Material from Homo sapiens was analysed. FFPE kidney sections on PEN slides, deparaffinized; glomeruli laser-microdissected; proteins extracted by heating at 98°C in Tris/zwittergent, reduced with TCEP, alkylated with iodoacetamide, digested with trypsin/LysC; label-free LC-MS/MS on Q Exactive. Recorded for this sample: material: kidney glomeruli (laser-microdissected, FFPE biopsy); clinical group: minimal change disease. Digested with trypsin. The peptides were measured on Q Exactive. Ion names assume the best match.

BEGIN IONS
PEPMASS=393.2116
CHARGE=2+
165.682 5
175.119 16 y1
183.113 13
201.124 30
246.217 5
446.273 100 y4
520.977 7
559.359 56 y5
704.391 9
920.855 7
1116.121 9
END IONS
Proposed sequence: [Gln->pyro-Glu]-QDILTGR
Est. probability: 98%
Molecular formula: C33H56N10O12 | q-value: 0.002 | Measured neutral mass: 784.409 Da